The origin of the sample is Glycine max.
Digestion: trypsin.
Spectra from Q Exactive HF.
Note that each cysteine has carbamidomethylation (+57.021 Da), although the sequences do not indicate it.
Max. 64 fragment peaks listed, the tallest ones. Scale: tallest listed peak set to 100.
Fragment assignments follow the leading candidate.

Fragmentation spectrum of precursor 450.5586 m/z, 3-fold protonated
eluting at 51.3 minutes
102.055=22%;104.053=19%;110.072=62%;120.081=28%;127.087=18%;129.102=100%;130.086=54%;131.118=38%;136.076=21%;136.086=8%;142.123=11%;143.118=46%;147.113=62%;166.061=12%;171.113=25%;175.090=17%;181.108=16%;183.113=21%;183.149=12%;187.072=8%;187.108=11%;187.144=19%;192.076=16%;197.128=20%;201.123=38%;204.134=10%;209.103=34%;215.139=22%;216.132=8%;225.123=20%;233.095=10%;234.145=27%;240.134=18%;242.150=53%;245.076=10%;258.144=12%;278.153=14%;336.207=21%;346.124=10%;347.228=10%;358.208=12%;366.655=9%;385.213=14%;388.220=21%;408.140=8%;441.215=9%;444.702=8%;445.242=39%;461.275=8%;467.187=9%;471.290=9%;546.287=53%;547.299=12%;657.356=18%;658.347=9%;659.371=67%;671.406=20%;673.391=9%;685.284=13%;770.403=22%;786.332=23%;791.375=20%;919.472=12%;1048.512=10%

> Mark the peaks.
102.055: imm(E)
104.053: imm(M)
129.102: y1-18
130.086: y1-17
143.118: a2
147.113: y1
171.113: b2
216.132: y2-18
234.145: y2
347.228: y3
786.332: b7-17
791.375: y7
919.472: y8
1048.512: y9

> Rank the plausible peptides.
  VAMEKDEAELSK: 99%

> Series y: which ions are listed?
y1, y2, y3, y7, y8 and y9.

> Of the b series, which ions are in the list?
b2.